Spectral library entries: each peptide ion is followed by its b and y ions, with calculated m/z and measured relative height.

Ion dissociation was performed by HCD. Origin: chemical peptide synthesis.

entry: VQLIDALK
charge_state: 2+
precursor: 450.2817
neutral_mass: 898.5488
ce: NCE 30
[147.113, 13] = y(1)+, [228.134, 44] = b(2)+, [260.197, 10] = y(2)+, [280.176, 3] = y(5)++, [331.234, 15] = y(3)+
[341.218, 8] = b(3)+, [446.261, 20] = y(4)+, [559.345, 27] = y(5)+, [672.429, 100] = y(6)+, [800.488, 19] = y(7)+
$$$$

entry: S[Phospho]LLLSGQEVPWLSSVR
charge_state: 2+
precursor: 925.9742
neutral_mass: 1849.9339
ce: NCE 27
[175.119, 3] = y(1)+, [281.090, 9] = b(2)+, [361.219, 4] = y(3)+, [394.174, 46] = b(3)+, [448.251, 16] = y(4)+
[507.258, 5] = b(4)+, [561.336, 5] = y(5)+, [594.290, 2] = b(5)+, [729.391, 7] = y(13)++, [747.415, 3] = y(6)+
[785.933, 7] = y(14)++, [844.468, 100] = y(7)+, [908.412, 4] = b(8)+, [943.536, 17] = y(8)+, [1072.579, 17] = y(9)+
[1200.637, 8] = y(10)+, [1257.659, 31] = y(11)+, [1344.691, 49] = y(12)+, [1457.775, 15] = y(13)+
$$$$

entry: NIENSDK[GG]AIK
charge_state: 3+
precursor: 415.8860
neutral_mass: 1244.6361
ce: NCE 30
[147.113, 100] = y(1)+, [228.134, 18] = b(2)+, [260.197, 37] = y(2)+, [287.190, 4] = y(4)++, [331.234, 39] = y(3)+
[357.177, 7] = b(3)+, [445.241, 7] = y(7)++, [509.762, 4] = y(8)++, [573.372, 29] = y(4)+, [688.399, 21] = y(5)+
[775.431, 35] = y(6)+, [889.474, 13] = y(7)+, [1018.516, 4] = y(8)+
$$$$

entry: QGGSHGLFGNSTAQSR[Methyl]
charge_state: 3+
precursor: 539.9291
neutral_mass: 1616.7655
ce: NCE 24
[186.087, 1] = b(2)+, [189.135, 2] = y(1)+, [202.616, 2] = y(3)++, [238.135, 6] = y(4)++, [276.167, 13] = y(2)+
[288.659, 12] = y(5)++, [319.156, 8] = b(7)++, [332.175, 12] = y(6)++, [389.196, 3] = y(7)++, [392.690, 2] = b(8)++
[404.225, 43] = y(3)+, [417.707, 2] = y(8)++, [421.201, 6] = b(9)++, [467.200, 2] = b(5)+, [475.262, 100] = y(4)+
[478.223, 17] = b(10)++, [491.241, 11] = y(9)++, [521.739, 15] = b(11)++, [524.221, 5] = b(6)+, [572.263, 3] = b(12)++
[576.310, 69] = y(5)+, [637.305, 11] = b(7)+, [663.342, 47] = y(6)+, [716.850, 7] = y(14)++, [745.361, 17] = y(15)++
[777.385, 11] = y(7)+, [784.374, 6] = b(8)+, [834.406, 26] = y(8)+, [841.395, 12] = b(9)+, [955.438, 5] = b(10)+
[981.475, 17] = y(9)+, [1042.470, 5] = b(11)+
$$$$

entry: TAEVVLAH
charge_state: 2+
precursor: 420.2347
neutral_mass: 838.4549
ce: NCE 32
[156.077, 100] = y(1)+, [173.092, 44] = b(2)+, [220.137, 1] = y(4)++, [227.114, 55] = y(2)+, [302.135, 14] = b(3)+
[340.198, 27] = y(3)+, [401.203, 5] = b(4)+, [439.266, 21] = y(4)+, [538.335, 9] = y(5)+, [667.377, 10] = y(6)+
[738.414, 2] = y(7)+
$$$$